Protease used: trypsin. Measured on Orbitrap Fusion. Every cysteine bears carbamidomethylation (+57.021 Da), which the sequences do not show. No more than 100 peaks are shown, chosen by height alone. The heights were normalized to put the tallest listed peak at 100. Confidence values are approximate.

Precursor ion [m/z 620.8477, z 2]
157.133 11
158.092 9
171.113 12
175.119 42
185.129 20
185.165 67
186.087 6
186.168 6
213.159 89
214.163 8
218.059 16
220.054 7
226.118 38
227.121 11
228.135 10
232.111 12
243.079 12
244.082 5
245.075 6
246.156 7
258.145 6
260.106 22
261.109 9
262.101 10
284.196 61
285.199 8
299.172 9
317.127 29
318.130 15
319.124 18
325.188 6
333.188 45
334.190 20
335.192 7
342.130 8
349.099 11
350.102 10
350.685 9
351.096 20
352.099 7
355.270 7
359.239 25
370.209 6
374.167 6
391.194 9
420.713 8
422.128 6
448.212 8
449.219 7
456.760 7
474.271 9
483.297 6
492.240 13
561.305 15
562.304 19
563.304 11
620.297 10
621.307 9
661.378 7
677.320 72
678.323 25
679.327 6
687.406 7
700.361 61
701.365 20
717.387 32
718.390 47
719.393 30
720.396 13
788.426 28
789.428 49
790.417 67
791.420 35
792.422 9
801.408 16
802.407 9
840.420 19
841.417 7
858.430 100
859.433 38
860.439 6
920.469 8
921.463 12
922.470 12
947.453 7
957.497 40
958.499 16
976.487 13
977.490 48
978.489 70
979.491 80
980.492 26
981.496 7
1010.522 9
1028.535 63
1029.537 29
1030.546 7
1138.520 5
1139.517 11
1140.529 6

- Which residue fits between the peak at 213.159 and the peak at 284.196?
  Gap of 71.037 observed, consistent with residue mass 71.037 for alanine (A).

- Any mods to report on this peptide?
  No, there is none to report.

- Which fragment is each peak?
  y1-NH3 = 158.092, y1 = 175.119, a2 = 185.165, a2 isotope = 186.168, b2 = 213.159, b2 isotope = 214.163, int. AVG = 228.135, y2 = 246.156, int. VGT = 258.145, b3 = 284.196, b3 isotope = 285.199, int. PED = 342.130, y6++ = 350.685, y3 = 359.239, y8-H2O++ = 420.713, y4 = 474.271, y11-H2O++ = 562.304, y6 = 700.361, y6 isotope = 701.365, y7 = 801.408, y7 isotope = 802.407, y8-H2O = 840.420, y8-H2O isotope = 841.417, y8 = 858.430, y8 isotope = 859.433, y8 2nd isotope = 860.439, y9 = 957.497, y9 isotope = 958.499, y10-H2O = 1010.522, y10 = 1028.535, y10 isotope = 1029.537, y10 2nd isotope = 1030.546

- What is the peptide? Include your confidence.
  VLAVGTPEDLAR
Assignment confidence: confident

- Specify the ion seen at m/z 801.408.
  That's y7 at m/z 801.408, in other words the last 7 residues (TPEDLAR), charge 1+.

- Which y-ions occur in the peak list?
  y1, y2, y3, y4, y6, y7, y8, y9 and y10.